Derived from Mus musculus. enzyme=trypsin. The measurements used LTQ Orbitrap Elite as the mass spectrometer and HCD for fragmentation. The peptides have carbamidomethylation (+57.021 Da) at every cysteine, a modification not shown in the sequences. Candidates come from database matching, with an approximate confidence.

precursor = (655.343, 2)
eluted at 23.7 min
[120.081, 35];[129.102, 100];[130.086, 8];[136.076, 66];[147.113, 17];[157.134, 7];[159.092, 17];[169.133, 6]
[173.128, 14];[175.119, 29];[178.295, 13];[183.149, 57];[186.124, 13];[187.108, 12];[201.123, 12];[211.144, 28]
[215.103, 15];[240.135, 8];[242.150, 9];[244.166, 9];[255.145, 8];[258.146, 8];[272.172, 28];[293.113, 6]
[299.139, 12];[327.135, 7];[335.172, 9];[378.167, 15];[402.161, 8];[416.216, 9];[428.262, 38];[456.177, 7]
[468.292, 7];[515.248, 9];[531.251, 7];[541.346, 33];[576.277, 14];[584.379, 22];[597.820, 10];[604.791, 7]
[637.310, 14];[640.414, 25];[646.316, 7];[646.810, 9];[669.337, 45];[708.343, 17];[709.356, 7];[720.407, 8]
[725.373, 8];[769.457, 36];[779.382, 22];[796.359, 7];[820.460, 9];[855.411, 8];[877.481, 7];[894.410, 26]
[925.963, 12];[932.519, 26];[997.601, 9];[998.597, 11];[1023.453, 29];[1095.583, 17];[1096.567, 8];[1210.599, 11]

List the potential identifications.
VDYYEVLGVPR
Certainty: firm

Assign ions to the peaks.
175.119 y(1)+ +R, 272.172 y(2)+ +P, 428.262 y(4)+ +GV, 541.346 y(5)+ +L, 640.414 y(6)+ +V, 769.457 y(7)+ +E, 932.519 y(8)+ +Y, 1095.583 y(9)+ +Y, 215.103 b(2)+ +VD, 378.167 b(3)+ +Y, 255.145 y(2)-NH3+, 187.108 a(2)+, 456.177 YYE internal, 136.076 imm Y